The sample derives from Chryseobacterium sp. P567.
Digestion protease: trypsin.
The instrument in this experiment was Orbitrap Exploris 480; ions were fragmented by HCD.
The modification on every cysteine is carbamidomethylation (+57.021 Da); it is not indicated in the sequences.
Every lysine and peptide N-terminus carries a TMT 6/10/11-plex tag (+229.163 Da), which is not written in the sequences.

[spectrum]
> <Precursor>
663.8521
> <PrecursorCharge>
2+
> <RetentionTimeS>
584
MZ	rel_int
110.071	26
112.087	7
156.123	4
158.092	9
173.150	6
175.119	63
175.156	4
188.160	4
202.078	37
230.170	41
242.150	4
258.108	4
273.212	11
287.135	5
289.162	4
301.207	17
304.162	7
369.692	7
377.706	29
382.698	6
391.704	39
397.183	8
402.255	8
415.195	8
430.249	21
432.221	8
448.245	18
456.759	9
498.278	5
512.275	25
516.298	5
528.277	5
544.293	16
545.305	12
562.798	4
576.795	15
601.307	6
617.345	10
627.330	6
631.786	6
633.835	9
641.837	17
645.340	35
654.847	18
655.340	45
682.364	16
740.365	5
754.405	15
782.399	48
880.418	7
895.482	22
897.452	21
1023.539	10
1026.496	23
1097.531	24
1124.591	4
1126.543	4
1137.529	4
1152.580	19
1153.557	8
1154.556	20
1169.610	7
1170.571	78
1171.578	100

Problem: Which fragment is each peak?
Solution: [(110.071, "immonium H"), (112.087, "immonium R-NH3"), (158.092, "y1-NH3"), (175.119, "y1"), (230.170, "intact tag"), (242.150, "internal LQ"), (258.108, "internal QE"), (273.212, "a1"), (287.135, "y2-NH3"), (301.207, "b1"), (304.162, "y2"), (382.698, "b5-H2O²⁺"), (391.704, "b5²⁺"), (402.255, "a2"), (415.195, "y3-NH3"), (430.249, "b2"), (432.221, "y3"), (448.245, "b6²⁺"), (512.275, "b7²⁺"), (516.298, "a3"), (528.277, "y4-NH3"), (544.293, "b3"), (545.305, "y4"), (576.795, "b8²⁺"), (617.345, "a4"), (627.330, "b4-H2O"), (645.340, "b4"), (654.847, "prec-H2O²⁺"), (655.340, "prec-NH3²⁺"), (682.364, "y5"), (754.405, "a5"), (782.399, "b5"), (880.418, "y7-NH3"), (895.482, "b6"), (897.452, "y7"), (1023.539, "b7"), (1026.496, "y8"), (1124.591, "a8"), (1152.580, "b8")]

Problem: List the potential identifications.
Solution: AENTHLQER (prob. 99%)